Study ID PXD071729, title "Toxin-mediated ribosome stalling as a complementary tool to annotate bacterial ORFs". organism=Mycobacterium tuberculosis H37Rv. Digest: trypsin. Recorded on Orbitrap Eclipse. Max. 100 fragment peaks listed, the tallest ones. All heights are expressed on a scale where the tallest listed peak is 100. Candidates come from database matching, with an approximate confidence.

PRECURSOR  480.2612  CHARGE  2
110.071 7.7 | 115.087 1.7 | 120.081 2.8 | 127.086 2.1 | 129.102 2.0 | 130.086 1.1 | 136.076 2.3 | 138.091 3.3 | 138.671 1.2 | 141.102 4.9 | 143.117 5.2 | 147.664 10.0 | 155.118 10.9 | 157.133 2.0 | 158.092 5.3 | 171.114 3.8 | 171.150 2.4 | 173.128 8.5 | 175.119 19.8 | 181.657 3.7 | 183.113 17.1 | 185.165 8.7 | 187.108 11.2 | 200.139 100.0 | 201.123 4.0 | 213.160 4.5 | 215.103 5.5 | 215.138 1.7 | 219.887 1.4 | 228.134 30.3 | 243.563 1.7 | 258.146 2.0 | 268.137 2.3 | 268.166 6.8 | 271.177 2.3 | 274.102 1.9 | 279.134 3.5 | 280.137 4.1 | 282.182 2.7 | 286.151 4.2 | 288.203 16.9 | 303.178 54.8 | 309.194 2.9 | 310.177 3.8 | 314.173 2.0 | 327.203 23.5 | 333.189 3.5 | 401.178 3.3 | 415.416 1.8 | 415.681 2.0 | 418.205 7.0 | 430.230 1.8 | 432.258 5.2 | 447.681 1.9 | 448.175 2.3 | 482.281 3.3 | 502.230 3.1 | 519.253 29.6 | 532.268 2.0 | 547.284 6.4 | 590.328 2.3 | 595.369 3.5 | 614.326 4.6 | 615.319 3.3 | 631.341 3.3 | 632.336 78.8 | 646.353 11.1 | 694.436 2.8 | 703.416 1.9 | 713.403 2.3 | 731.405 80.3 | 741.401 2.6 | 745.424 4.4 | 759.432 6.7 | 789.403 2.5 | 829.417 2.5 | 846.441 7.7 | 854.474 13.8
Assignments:
y1 +R: 175.12
y2 +L: 288.20
y5 +GSD: 547.28
y6 +V: 646.35
y7 +V: 745.42
b2 +DV: 215.10
b3 +V: 314.17
y1-NH3: 158.09
y2-NH3: 271.18
a2: 187.11
Putative peptide: DVVVGSDLR, 90%
Mods: none | Molecular formula: C40H70N12O15 | Theoretical neutral mass: 958.5084 Da | Precursor mass error: -0.5 ppm | Share of listed intensity explained: 12% | Backbone bonds with an ion: 5 of 8 | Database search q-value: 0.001 | Source protein: FHA domain-containing protein (Rv3360, O50389) | Protein's organism: Mycobacterium tuberculosis | Measured neutral mass: 958.508 Da
Probable co-eluting peptide: NLVLTDGAR (2+, m/z 479.77): b2 228.13, y3 303.18, b3 327.20, y4 418.21, y5 519.25, y6 632.34, y7 731.41